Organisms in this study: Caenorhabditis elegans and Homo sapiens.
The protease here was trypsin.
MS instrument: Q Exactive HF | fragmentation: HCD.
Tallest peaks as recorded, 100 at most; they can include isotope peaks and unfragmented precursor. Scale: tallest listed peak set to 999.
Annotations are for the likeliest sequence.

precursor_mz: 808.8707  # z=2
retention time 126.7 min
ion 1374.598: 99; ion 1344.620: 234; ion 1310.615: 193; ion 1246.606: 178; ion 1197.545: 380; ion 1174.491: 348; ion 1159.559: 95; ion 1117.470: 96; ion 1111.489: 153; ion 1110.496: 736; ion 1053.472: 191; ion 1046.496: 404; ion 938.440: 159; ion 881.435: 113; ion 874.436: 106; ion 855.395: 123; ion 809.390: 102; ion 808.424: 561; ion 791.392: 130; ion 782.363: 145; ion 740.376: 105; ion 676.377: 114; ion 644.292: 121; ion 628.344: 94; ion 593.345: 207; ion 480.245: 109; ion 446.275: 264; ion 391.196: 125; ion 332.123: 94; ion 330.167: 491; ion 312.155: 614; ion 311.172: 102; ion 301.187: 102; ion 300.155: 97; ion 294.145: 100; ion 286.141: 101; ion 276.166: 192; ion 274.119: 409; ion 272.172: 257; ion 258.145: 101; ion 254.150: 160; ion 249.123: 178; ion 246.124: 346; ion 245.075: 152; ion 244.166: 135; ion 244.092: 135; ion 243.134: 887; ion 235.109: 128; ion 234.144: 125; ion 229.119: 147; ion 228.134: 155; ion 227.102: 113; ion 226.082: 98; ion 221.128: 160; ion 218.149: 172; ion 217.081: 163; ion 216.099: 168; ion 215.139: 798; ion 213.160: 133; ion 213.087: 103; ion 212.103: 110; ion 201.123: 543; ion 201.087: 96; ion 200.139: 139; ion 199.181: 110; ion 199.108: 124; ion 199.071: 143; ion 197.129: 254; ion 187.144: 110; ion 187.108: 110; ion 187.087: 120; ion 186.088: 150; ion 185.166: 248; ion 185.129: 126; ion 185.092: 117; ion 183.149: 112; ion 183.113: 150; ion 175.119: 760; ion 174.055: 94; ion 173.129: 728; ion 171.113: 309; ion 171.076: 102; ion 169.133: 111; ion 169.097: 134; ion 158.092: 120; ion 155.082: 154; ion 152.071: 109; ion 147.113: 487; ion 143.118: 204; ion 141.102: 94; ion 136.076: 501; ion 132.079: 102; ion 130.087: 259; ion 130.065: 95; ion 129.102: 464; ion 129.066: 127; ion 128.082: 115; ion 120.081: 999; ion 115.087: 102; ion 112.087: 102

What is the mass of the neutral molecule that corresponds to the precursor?
Neutral mass = 2 × (m/z − 1.00728) = 1615.727 Da.

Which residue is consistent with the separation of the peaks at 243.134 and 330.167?
Observed 87.033, residue mass 87.032, matched to serine (S).

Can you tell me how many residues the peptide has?
14 residues long.

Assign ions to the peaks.
mz,ion
120.081,F immonium
243.134,b2
215.139,a2
175.119,y1
1110.496,y10-CH4SO
312.155,b3-H2O
330.167,b3
1174.491,y10
446.275,y4
593.345,y5
1310.615,y12-CH4SO
276.166,y2
1053.472,y9-CH4SO
938.440,y8-CH4SO
855.395,y7
644.292,y11 2+
158.092,y1-NH3
676.377,y6-CH4SO
740.376,y6
112.087,R-NH3 immonium
286.141,IGD internal
258.145,SIG internal
1374.598,y12
1117.470,y9

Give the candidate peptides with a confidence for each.
1. IESIGDM[Oxidation]DM[Oxidation]FGLTR [99%]

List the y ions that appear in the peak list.
y1, y2, y4, y5, y6, y7, y9, y10, y11 and y12.

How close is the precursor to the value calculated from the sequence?
Compared with the calculated m/z (808.8684), the error amounts to +2.9 ppm.

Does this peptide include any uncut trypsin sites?
No.

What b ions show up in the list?
b2 and b3.